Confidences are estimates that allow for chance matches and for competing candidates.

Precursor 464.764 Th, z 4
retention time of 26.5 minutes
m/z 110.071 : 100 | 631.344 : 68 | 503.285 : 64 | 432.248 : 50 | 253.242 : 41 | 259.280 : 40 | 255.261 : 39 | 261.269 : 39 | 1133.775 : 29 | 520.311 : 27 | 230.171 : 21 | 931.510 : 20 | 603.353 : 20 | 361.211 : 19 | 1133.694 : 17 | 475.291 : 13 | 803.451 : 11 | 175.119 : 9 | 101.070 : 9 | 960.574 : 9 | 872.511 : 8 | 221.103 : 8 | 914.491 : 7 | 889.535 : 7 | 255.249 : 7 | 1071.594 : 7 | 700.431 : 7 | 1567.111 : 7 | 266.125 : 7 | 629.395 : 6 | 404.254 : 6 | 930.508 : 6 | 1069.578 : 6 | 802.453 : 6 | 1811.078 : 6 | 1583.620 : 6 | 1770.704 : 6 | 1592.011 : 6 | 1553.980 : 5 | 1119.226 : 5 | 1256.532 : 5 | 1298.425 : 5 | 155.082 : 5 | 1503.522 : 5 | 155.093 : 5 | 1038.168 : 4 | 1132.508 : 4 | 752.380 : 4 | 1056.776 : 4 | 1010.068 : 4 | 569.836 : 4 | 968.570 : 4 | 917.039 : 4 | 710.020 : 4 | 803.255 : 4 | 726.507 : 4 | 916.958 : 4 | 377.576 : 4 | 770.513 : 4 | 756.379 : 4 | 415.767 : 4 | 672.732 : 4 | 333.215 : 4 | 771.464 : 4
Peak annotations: 175.119 [y1] | 889.535 [y6] | 960.574 [y7] | 361.211 [b1] | 432.248 [b2] | 503.285 [b3] | 631.344 [b4] | 629.395 [y3-NH3] | 700.431 [y4-NH3] | 771.464 [y5-NH3] | 872.511 [y6-NH3] | 333.215 [a1] | 404.254 [a2] | 475.291 [a3] | 603.353 [a4] | 266.125 [QH internal] | 101.070 [immonium Q] | 110.071 [immonium H] | 230.171 [tag ion]
What it could be: {"[+229.1629]-MAAQHQATAANK[+229.1629]R": 0.99}
Mods: a TMT 6/10/11-plex tag on the N-terminus and a TMT 6/10/11-plex tag on K12
Matched intensity: 49%
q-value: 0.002
Precursor neutral mass: 1855.027 Da

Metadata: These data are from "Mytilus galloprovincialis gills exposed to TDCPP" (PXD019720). The sample was sourced from Mytilus galloprovincialis. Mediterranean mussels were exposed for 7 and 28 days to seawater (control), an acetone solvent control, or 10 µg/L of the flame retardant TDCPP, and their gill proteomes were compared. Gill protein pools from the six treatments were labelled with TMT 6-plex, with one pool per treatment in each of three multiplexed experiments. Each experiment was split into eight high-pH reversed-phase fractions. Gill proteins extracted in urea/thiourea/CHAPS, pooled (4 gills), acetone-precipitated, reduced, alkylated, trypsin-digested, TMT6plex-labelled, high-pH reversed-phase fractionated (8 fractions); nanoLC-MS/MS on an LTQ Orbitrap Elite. Sample conditions: run type: fraction series; material: gills; mixed conditions: control, solvent control (acetone) and TDCPP 10 µg/L at 7 and 28 days; extract: high pH reversed-phase peptide fraction; fraction: fraction 7. Protease used: trypsin. Mass spectrometer used: LTQ Orbitrap Elite.